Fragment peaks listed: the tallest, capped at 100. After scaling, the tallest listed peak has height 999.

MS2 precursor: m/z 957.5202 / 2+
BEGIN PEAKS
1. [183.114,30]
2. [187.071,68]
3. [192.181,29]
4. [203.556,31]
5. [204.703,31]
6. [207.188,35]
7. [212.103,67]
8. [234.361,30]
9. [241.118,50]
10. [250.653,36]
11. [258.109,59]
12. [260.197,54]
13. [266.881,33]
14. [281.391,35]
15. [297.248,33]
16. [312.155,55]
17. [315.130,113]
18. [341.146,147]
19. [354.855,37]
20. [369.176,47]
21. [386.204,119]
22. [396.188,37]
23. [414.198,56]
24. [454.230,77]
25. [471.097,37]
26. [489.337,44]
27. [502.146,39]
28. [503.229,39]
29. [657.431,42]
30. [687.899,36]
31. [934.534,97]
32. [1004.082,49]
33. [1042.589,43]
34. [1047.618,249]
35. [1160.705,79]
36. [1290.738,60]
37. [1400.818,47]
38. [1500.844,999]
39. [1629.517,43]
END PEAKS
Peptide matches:
- GEAGVPNEILNYLANVIK	99%
Calculated mass: 1913.0258 Da
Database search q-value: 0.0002
From protein: Myosin-4 (MYO4, P32492)
Order taken from the database: G1-E2, P6-E8, N11-Y12, L13-V16, I17-K18
Interpreted peaks:
260.197 → y(2)
657.431 → y(6)
934.534 → y(8)
1047.618 → y(9)
1160.705 → y(10)
1500.844 → y(13)
187.071 → b(2)
258.109 → b(3)
315.130 → b(4)
414.198 → b(5)
396.188 → b(5)-H2O
386.204 → a(5)
212.103 → int PN
341.146 → int PNE
454.230 → int PNEI

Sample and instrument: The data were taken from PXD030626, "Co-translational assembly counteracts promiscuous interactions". Sample species: Saccharomyces cerevisiae. Recorded for this sample: material: affinity pull-down eluate. Protease for the digest: trypsin. The mass spectrometer used for acquisition was Orbitrap Fusion Lumos. Charge deconvolution was applied to those fragments whose charge was readable.